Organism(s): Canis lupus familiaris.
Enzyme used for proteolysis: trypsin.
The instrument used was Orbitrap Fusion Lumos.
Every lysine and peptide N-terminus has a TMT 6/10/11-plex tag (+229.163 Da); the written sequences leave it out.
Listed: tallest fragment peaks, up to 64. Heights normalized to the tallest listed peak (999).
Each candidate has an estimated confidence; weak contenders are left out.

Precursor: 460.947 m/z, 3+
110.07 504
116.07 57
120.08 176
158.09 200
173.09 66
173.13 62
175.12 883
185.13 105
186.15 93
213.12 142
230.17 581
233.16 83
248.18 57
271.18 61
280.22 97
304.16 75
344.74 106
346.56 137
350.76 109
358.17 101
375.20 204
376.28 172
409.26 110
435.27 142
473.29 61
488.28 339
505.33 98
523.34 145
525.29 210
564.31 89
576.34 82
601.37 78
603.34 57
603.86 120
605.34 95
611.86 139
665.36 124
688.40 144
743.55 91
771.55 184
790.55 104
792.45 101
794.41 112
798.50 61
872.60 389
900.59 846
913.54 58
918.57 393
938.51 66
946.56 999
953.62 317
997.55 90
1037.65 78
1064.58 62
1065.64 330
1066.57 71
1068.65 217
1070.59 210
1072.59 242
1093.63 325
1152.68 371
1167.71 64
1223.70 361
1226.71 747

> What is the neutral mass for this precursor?
Evaluating 3 × (m/z − 1.00728) gives 1379.819 Da.

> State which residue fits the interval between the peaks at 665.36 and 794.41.
Subtraction gives 129.05, which matches the residue mass of glutamate (E) (129.04).

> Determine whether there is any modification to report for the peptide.
None to report.

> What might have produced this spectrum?
KETEFLR
Reliability: 99%

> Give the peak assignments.
175.12 (y1); 435.27 (y3); 564.31 (y4); 665.36 (y5); 794.41 (y6); 409.26 (b3++); 946.56 (b4); 1093.63 (b5); 603.86 (b6++); 158.09 (y1-NH3); 271.18 (y2-NH3); 918.57 (a4); 1065.64 (a5); 120.08 (imm. F); 230.17 (intact tag)